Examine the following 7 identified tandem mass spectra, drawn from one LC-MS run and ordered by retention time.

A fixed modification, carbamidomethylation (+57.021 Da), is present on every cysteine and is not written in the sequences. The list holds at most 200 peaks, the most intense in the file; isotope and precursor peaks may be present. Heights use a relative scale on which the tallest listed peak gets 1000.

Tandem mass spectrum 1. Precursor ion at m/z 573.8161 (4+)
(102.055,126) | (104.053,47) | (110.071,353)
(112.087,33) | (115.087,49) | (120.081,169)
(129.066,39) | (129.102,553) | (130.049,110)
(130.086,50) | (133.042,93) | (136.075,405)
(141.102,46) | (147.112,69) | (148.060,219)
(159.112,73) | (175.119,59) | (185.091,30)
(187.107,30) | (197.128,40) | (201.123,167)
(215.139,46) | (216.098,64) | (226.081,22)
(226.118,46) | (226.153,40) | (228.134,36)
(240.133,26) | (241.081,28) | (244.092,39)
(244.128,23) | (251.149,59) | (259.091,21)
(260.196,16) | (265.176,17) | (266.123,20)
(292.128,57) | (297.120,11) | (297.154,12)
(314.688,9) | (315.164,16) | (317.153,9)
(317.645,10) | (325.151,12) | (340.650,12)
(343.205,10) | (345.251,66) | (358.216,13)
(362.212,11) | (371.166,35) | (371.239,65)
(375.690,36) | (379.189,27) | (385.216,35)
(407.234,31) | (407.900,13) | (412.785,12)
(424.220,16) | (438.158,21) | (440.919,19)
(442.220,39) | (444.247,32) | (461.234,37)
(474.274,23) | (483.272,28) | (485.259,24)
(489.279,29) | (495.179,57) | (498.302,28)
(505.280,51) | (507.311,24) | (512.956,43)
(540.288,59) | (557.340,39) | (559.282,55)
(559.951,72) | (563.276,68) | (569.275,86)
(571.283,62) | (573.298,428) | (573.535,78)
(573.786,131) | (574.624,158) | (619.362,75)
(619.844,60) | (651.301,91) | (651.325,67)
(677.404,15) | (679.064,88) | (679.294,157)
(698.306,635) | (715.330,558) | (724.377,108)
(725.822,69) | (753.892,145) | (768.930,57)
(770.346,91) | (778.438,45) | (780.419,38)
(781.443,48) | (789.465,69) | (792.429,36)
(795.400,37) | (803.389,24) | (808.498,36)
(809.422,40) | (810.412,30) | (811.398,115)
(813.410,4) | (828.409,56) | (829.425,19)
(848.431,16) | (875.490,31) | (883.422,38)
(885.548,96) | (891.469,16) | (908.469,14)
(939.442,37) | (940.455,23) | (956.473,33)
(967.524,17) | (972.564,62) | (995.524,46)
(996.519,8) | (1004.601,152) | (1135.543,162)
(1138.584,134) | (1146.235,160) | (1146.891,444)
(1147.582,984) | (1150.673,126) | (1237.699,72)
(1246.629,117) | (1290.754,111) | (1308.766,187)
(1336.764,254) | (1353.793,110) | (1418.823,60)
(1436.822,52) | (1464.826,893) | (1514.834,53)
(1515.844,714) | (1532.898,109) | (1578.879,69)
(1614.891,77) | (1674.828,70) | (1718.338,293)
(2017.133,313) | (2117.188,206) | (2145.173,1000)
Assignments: 148.06 is y1 +E, 715.33 is y6, 828.41 is y7 +L, 956.47 is y8 +Q, 187.11 is b2 +SV, 343.21 is b3 +R, 557.34 is b5 +IT, 885.55 is b8 +LSK, 1150.67 is b10 +HQ, 1237.70 is b11 +S, 619.36 is b11^2, 1336.76 is b12 +V, 1464.83 is b13 +Q, 789.47 is b14^2 +L, 2017.13 is b18, 2145.17 is b19 +Q, 130.05 is y1-H2O, 259.09 is y2-NH3, 698.31 is y6-NH3, 810.41 is y7-H2O, 811.40 is y7-NH3, 939.44 is y8-NH3, 563.28 is y10-NH3^2, 803.39 is y14-NH3^2, 1004.60 is b9-H2O, 159.11 is a2, 1308.77 is a12, 1436.82 is a13, 2117.19 is a19, 297.15 is QSV-H2O internal, 315.16 is QSV internal, 371.24 is RIT internal, 102.06 is immonium E, 110.07 is immonium H, 112.09 is immonium R-NH3
Potential peptides: {"SVRITLSKHQSVQLPREGQE": 0.90}
Elemental formula: C97H166N32O32; Matched intensity: 39%; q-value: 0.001; Protein's organism: Mus musculus

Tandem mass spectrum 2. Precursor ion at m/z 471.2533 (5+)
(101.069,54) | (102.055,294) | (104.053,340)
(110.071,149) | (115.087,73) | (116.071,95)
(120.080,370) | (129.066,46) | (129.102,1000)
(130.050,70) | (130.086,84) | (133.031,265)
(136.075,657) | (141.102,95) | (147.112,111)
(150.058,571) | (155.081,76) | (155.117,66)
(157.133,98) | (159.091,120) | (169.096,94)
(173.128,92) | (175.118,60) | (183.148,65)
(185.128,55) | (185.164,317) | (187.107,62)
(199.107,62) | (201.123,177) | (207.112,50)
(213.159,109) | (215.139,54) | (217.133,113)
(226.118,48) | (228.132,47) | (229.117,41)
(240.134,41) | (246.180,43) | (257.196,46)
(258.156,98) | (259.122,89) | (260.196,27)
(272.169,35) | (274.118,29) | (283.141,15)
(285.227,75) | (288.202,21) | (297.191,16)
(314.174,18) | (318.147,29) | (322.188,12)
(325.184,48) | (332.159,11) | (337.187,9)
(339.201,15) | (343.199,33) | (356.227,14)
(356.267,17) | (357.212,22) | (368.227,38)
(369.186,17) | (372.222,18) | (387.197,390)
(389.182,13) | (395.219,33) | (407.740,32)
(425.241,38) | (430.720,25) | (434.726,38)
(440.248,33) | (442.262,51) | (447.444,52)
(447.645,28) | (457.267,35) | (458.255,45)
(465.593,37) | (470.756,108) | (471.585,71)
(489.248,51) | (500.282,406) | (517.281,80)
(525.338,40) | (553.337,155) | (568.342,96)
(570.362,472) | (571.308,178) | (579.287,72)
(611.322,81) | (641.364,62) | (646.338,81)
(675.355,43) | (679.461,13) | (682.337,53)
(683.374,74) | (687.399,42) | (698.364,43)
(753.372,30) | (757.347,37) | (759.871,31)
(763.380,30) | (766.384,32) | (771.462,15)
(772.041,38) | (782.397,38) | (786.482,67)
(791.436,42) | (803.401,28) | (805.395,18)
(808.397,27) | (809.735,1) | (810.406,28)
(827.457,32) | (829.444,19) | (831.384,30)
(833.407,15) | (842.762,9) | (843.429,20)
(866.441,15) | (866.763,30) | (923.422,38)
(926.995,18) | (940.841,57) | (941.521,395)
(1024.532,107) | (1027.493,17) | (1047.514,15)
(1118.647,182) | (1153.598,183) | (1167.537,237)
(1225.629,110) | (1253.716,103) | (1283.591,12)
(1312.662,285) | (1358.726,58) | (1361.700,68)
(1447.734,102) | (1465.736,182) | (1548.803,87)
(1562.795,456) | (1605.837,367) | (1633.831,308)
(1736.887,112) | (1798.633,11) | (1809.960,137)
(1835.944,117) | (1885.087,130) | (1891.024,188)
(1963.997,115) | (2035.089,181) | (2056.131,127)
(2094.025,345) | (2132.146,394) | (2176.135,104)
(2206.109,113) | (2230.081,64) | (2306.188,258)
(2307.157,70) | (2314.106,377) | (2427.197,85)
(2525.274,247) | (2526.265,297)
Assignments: 150.06 is y1 +M, 318.15 is y3 +PA, 389.18 is y4 +A, 517.28 is y5 +K, 843.43 is y14^2, 257.20 is b2 +KK, 129.10 is b2^2, 356.27 is b3 +V, 570.36 is b5 +VD, 407.74 is b7^2 +PF, 272.17 is b7^3, 1736.89 is b14, 1835.94 is b15 +V, 2035.09 is b17 +KA, 2132.15 is b18 +P, 2206.11 is y19-H2O, 553.34 is b5-NH3, 240.13 is APA internal, 297.19 is KAP internal, 332.16 is PFS internal, 368.23 is KAPA internal, 372.22 is KKD internal, 442.26 is KVVD internal, 104.05 is immonium M, 120.08 is immonium F, 136.08 is immonium Y, 159.09 is immonium W
Potential peptides: {"KKVVDPFSKKDWYDVKAPAM": 0.90}
Elemental formula: C110H170N26O29S; Matched intensity: 29%; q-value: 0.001; Protein's organism: Mus musculus

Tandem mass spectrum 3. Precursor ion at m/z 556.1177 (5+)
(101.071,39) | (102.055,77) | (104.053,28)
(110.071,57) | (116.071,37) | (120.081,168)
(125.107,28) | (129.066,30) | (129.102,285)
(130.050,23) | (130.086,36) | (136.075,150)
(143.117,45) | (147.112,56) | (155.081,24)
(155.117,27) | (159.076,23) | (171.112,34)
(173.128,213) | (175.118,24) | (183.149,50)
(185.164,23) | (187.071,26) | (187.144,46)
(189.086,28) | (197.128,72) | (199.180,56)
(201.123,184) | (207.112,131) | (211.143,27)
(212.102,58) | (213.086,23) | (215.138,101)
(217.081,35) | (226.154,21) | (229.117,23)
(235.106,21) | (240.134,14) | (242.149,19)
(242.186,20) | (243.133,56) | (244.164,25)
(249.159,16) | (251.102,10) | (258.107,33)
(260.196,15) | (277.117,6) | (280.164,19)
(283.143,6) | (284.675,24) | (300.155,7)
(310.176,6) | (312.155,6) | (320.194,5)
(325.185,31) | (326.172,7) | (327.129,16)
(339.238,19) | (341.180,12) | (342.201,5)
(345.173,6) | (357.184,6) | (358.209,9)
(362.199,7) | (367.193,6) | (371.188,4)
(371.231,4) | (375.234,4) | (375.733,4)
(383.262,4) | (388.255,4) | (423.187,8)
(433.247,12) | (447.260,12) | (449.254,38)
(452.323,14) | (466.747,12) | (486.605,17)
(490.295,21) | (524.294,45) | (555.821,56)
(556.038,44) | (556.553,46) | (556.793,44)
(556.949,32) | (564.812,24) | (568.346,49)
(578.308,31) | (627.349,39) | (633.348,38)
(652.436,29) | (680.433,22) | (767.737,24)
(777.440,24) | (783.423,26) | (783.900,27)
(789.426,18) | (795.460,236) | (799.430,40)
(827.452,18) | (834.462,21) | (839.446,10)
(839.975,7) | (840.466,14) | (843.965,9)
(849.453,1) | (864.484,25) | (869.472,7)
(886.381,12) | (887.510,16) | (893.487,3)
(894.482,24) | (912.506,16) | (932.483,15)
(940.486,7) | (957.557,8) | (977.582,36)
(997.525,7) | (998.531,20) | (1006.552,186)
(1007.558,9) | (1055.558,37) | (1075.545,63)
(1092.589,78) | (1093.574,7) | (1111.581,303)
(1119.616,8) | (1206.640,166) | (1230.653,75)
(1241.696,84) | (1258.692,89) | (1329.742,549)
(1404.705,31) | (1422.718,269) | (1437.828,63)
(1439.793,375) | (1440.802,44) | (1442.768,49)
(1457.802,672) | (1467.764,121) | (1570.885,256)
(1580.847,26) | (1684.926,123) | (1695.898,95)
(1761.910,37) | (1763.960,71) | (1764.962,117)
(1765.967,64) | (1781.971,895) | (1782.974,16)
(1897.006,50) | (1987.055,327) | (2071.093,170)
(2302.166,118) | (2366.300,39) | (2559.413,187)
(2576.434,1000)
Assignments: 147.11 is y1 +K, 260.20 is y2 +I, 388.26 is y3 +Q, 1329.74 is y11, 1457.80 is y12 +Q, 486.61 is y12^3, 1570.89 is y13 +I, 1684.93 is y14 +N, 1781.97 is y15 +P, 1897.01 is y16 +D, 2366.30 is y20, 2576.43 is y22 +PL, 201.12 is b2 +LS, 652.44 is b6, 887.51 is b16^2, 129.10 is y1-H2O, 130.09 is y1-NH3, 242.19 is y2-H2O, 371.23 is y3-NH3, 1439.79 is y12-H2O, 777.44 is y13-NH3^2, 834.46 is y14-NH3^2, 1763.96 is y15-H2O, 1764.96 is y15-NH3, 940.49 is y16-NH3^2, 2559.41 is y22-NH3, 280.16 is b3-H2O, 173.13 is a2, 143.12 is AV-CO internal, 171.11 is AV internal, 183.15 is PL-CO internal, 211.14 is PL internal, 212.10 is PN internal, 213.09 is DP internal, 215.14 is LE-CO internal, 229.12 is EV internal, 242.15 is IQ internal, 243.13 is LE internal, 258.11 is QE internal, 312.16 is VDP internal, 325.19 is PNI internal, 327.13 is DPN internal, 339.24 is PLK internal, 342.20 is LEV internal, 371.19 is EQI internal, 452.32 is PLKL internal, 680.43 is PLKLEV internal, 101.07 is immonium Q, 102.06 is immonium E, 1440.80 is y12-H2O isotope, 1765.97 is y15-NH3 isotope, 1782.97 is y15 isotope
Potential peptides: {"LSPLKLEVDPNIQAVRTQEKEQIK": 0.99}
Elemental formula: C122H210N34O39; Matched intensity: 56%; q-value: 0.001; Protein's organism: Mus musculus

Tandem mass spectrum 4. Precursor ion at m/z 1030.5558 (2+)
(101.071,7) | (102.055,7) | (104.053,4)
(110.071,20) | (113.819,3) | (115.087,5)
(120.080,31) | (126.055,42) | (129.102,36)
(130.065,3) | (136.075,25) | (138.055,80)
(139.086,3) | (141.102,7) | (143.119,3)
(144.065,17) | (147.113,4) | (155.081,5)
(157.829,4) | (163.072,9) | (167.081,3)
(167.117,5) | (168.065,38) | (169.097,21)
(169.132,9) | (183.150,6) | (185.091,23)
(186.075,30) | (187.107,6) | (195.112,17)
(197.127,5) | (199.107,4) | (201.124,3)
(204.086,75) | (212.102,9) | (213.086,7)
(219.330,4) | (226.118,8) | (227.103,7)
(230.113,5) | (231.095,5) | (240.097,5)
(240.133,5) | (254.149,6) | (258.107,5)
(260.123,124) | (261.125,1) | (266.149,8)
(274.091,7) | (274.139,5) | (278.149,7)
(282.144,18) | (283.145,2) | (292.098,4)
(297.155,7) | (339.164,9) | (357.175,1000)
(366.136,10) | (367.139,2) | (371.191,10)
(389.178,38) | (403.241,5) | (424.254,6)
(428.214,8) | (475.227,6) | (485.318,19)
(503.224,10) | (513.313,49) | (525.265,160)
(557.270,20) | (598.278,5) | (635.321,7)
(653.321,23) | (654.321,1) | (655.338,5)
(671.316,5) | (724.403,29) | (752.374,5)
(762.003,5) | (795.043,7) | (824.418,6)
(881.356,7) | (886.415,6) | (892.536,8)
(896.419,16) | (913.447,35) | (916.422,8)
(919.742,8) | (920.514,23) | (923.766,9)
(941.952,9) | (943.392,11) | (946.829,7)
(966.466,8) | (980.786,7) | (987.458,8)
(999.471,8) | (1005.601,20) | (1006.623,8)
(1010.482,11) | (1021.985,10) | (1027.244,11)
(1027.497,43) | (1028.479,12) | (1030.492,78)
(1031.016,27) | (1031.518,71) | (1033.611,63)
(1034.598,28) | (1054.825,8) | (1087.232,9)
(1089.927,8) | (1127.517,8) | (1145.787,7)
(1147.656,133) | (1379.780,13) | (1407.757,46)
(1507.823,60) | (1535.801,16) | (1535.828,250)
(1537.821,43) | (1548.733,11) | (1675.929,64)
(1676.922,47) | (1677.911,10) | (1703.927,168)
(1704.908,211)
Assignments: 163.07 is y2 +SG, 260.12 is y3 +P, 357.18 is y4 +P, 428.21 is y5 +A, 525.27 is y6 +P, 653.32 is y7 +Q, 913.45 is y9 +PY, 1027.50 is y10 +N, 187.11 is b2 +SV, 513.31 is b5 +RAV, 724.40 is b7 +PN, 920.51 is b9 +PV, 1033.61 is b10 +I, 1147.66 is b11 +N, 1407.76 is b13 +PY, 1535.83 is b14 +Q, 1703.93 is b16 +PA, 339.16 is y4-H2O, 635.32 is y7-H2O, 896.42 is y9-NH3, 169.10 is b2-H2O, 485.32 is a5, 892.54 is a9, 1379.78 is a13, 1507.82 is a14, 1675.93 is a16, 167.08 is PS-H2O internal, 167.12 is PP-CO internal, 169.13 is VP-CO internal, 185.09 is PS internal, 195.11 is PP internal, 197.13 is VP internal, 212.10 is PN internal, 226.12 is QP internal, 261.13 is PY internal, 266.15 is PAP internal, 282.14 is PPS internal, 297.16 is QPA internal, 389.18 is PYQ internal, 424.25 is NPVI internal, 503.22 is NPYQ internal, 557.27 is PYQPA internal, 654.32 is PYQPAP internal, 101.07 is immonium Q, 136.08 is immonium Y, 283.15 is PPS internal isotope, 1676.92 is a16 isotope, 1677.91 is a16 2nd isotope
Potential peptides: {"SVRAVPNPVINPYQPAPPSG": 0.90}
Elemental formula: C93H146N26O27; Matched intensity: 68%; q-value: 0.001; Protein's organism: Mus musculus

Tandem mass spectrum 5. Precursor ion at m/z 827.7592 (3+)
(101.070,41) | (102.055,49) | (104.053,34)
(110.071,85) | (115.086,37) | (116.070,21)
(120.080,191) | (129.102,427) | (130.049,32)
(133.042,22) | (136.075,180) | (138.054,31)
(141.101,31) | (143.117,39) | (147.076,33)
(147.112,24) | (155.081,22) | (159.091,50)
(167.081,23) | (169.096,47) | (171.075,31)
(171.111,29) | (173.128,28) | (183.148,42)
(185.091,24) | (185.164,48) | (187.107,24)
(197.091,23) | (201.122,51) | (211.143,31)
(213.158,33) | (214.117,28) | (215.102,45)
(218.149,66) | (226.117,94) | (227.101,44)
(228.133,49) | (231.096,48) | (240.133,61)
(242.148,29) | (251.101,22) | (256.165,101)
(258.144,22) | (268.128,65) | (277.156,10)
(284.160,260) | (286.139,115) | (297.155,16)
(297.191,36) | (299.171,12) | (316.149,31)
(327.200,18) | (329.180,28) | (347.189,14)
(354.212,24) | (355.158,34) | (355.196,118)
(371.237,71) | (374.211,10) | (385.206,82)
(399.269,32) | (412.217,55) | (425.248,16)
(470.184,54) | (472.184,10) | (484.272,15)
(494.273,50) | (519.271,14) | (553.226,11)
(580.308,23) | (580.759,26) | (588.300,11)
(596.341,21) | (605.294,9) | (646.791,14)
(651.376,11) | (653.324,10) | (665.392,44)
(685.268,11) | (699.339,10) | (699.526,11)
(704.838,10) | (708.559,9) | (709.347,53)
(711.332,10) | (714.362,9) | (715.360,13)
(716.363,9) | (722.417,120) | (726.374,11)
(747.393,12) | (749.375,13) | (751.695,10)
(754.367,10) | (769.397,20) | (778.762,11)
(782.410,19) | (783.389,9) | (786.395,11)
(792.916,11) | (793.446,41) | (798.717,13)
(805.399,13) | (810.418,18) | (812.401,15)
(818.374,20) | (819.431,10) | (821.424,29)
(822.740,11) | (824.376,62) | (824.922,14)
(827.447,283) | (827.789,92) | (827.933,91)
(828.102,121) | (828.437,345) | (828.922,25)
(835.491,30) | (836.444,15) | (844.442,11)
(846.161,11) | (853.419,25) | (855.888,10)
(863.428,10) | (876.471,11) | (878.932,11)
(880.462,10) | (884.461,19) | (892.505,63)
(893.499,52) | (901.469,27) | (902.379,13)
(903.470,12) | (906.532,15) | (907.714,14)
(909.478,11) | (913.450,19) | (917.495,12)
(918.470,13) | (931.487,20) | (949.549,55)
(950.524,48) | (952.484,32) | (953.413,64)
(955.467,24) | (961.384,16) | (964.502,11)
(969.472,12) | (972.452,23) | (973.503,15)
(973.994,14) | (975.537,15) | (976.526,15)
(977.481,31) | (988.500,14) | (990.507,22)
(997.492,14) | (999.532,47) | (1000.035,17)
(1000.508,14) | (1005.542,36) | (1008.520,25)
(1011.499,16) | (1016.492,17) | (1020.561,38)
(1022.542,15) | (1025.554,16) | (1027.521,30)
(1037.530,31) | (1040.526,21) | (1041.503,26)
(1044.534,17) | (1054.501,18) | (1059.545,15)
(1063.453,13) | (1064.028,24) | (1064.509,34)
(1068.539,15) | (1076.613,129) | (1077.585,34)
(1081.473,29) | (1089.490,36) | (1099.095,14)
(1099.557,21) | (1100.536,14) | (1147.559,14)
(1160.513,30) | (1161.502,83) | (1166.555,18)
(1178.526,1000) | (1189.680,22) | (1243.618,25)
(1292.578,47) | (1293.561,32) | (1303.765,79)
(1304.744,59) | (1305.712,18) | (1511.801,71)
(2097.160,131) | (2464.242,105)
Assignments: 218.15 is y2 +KA, 347.19 is y3 +E, 709.35 is y6 +SQF, 824.38 is y7 +D, 953.41 is y8 +E, 1081.47 is y9 +Q, 1178.53 is y10 +P, 1292.58 is y11 +N, 646.79 is y11^2, 1064.03 is y20^2, 1099.56 is y21^2 +A, 171.08 is b2 +[Acetyl]-AG, 284.16 is b3 +L, 355.20 is b4 +A, 412.22 is b5 +G, 580.31 is b7 +PA, 1076.61 is b12, 1189.68 is b13 +L, 201.12 is y2-NH3, 329.18 is y3-H2O, 605.29 is y5-NH3, 1063.45 is y9-H2O, 1160.51 is y10-H2O, 1161.50 is y10-NH3, 580.76 is y10-H2O^2, 786.40 is y14-H2O^2, 878.93 is y16-NH3^2, 1511.80 is b16-NH3, 256.17 is a3, 327.20 is a4, 141.10 is PA-CO internal, 143.12 is GL-CO internal, 155.08 is GP internal, 167.08 is PS-H2O internal, 169.10 is PA internal, 171.11 is GL internal, 185.09 is PS internal, 226.12 is PQ internal, 228.13 is LN internal, 240.13 is EK-H2O internal, 242.15 is GLA internal, 258.14 is EK internal, 297.16 is AGPA internal, 297.19 is PAK internal, 299.17 is ALN internal, 354.21 is GPAK internal, 355.16 is PQE internal, 470.18 is PQED internal, 596.34 is PSLALN internal, 101.07 is immonium Q, 102.06 is immonium E, 120.08 is immonium F
Potential peptides: {"[Acetyl]-AGLAGPAKPSLALNPQEDSQFEKA": 0.99}
Elemental formula: C109H173N29O37; Matched intensity: 39%; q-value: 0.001; Protein's organism: Mus musculus

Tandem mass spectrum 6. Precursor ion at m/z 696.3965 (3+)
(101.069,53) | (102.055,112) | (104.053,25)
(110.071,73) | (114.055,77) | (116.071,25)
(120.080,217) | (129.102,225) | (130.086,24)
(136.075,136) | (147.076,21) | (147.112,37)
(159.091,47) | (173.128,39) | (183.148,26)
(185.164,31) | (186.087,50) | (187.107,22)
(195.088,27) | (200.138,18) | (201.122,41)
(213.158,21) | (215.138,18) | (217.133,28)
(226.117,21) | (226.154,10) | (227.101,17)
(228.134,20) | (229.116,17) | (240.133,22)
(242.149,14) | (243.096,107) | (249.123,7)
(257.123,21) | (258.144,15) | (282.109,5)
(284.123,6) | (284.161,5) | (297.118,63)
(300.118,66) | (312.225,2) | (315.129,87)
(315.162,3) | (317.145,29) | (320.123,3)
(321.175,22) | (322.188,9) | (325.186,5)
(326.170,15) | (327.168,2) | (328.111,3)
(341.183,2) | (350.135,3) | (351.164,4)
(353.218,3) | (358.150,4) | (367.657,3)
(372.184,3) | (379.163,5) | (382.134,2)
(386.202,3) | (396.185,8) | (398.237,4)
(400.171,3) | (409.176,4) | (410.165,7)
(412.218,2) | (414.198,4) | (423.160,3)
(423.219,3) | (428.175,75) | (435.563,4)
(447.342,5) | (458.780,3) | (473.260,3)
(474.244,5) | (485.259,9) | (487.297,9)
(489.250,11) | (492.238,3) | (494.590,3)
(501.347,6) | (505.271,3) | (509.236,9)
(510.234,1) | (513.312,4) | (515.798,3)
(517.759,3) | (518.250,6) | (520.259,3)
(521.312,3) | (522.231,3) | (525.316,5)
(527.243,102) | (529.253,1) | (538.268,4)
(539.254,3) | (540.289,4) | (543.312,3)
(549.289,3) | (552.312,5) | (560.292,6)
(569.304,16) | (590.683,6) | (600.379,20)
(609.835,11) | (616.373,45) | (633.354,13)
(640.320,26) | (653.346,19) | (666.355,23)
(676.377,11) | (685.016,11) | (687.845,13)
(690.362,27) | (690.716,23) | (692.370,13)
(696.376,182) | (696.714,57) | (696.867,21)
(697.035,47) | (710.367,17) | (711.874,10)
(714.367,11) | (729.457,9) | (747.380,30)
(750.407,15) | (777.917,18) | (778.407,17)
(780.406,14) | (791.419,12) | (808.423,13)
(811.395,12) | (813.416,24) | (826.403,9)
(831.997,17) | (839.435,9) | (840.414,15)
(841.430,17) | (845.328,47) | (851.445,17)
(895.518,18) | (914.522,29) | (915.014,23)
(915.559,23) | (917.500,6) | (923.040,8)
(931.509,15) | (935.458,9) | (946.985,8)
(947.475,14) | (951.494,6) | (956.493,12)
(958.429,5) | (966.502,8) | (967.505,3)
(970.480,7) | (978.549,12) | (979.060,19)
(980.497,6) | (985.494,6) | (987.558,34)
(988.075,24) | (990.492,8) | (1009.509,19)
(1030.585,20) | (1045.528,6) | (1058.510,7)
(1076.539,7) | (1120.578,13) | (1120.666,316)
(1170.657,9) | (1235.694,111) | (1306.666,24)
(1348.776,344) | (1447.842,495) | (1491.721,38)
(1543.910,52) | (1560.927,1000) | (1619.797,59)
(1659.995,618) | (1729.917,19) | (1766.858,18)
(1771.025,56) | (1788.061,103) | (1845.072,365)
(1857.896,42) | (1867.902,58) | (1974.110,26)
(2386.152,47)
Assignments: 487.30 is y5, 600.38 is y6 +L, 1120.67 is y11, 1235.69 is y12 +D, 1348.78 is y13 +L, 1447.84 is y14 +V, 1560.93 is y15 +L, 1660.00 is y16 +V, 1788.06 is y17 +Q, 1845.07 is y18 +G, 923.04 is y18^2, 1974.11 is y19 +E, 987.56 is y19^2, 114.06 is b1 +[Acetyl]-A, 243.10 is b2 +E, 300.12 is b3 +G, 428.18 is b4 +Q, 527.24 is b5 +V, 640.32 is b6 +L, 609.84 is y12-NH3^2, 1543.91 is y15-NH3, 1771.03 is y17-NH3, 914.52 is y18-NH3^2, 978.55 is y19-H2O^2, 282.11 is b3-H2O, 410.17 is b4-H2O, 509.24 is b5-H2O, 690.72 is precursor-NH3^3, 185.16 is VL-CO internal, 186.09 is GQ internal, 195.09 is GH internal, 200.14 is QV-CO internal, 201.12 is LD-CO internal, 213.16 is VL internal, 228.13 is QV internal, 229.12 is LD internal, 297.12 is EGQ-H2O internal, 312.23 is VLV internal, 315.13 is EGQ internal, 398.24 is GQVL internal, 414.20 is EGQV internal, 101.07 is immonium Q, 102.06 is immonium E, 110.07 is immonium H
Potential peptides: {"[Acetyl]-AEGQVLVLDGRGHLLGRLAA": 0.99}
Elemental formula: C91H155N29O27; Matched intensity: 63%; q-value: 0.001; Protein's organism: Mus musculus

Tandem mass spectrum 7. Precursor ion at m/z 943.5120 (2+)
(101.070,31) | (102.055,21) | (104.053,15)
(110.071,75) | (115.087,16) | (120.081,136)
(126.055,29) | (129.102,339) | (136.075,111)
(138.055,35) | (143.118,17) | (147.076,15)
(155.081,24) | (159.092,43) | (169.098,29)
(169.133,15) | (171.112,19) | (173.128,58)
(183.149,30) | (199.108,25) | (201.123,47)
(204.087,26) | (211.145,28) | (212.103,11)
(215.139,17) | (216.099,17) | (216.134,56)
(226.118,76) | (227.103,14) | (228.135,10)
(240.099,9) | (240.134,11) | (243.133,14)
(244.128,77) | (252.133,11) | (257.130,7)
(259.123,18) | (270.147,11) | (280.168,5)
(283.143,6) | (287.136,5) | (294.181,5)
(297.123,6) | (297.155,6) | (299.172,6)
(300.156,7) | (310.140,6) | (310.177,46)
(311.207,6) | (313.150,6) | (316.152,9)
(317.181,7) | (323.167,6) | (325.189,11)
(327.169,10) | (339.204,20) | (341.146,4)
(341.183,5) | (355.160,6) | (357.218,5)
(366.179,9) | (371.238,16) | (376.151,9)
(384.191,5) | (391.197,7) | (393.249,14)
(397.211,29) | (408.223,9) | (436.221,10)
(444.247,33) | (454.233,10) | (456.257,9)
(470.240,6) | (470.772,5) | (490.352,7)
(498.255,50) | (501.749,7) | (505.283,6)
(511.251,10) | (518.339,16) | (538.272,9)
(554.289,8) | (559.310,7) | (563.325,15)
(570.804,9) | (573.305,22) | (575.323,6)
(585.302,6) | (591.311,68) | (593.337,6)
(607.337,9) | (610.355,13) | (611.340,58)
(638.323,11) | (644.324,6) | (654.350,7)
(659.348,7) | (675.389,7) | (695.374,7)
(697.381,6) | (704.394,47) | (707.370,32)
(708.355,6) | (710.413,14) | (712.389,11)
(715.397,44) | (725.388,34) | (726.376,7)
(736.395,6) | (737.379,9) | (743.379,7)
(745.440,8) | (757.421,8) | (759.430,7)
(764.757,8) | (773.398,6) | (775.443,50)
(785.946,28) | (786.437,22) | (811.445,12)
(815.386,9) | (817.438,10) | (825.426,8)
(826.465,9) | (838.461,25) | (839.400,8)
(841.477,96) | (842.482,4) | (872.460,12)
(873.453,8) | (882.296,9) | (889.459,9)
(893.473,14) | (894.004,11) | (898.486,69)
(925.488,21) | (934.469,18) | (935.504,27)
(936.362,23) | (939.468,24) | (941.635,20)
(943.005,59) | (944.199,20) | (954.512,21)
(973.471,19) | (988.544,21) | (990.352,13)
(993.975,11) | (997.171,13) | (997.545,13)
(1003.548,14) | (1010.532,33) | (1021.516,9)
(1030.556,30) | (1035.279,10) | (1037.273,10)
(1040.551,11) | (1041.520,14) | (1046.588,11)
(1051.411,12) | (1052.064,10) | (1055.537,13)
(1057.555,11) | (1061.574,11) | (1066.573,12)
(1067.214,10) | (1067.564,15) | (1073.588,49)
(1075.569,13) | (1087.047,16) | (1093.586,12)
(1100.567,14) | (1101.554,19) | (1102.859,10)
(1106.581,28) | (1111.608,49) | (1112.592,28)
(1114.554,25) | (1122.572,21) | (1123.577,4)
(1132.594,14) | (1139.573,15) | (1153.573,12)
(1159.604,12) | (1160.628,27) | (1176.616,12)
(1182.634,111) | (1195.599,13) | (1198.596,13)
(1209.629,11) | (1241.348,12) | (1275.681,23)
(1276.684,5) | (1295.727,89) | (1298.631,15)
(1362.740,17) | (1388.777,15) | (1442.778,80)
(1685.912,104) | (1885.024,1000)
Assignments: 310.18 is y2 +KY, 397.21 is y3 +S, 498.26 is y4 +T, 611.34 is y5 +L, 710.41 is y6 +V, 811.45 is y7 +T, 898.49 is y8 +S, 997.55 is y9 +V, 1111.61 is y10 +N, 1182.63 is y11 +A, 1295.73 is y12 +L, 1442.78 is y13 +F, 785.95 is y14^2 +K, 1685.91 is y15 +D, 201.12 is b2 +SL, 316.15 is b3 +D, 444.25 is b4 +K, 591.31 is b5 +F, 704.39 is b6 +L, 775.44 is b7 +A, 988.54 is b9 +NV, 1075.57 is b10 +S, 1176.62 is b11 +T, 1275.68 is b12 +V, 1388.78 is b13 +L, 593.34 is y5-H2O, 1093.59 is y10-H2O, 573.31 is b5-H2O, 757.42 is b7-H2O, 872.46 is b8-NH3, 1057.56 is b10-H2O, 1159.60 is b11-NH3, 173.13 is a2, 299.17 is LAN internal, 317.18 is TSK internal, 391.20 is DKF internal, 120.08 is immonium F, 136.08 is immonium Y, 1276.68 is b12 isotope
Potential peptides: {"SLDKFLANVSTVLTSKY": 0.90}
Elemental formula: C86H140N20O27; Matched intensity: 28%; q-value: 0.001; Protein's organism: Bos taurus

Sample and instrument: Sample organism: Mus musculus. The samples were not digested with a protease. The data come from Q Exactive.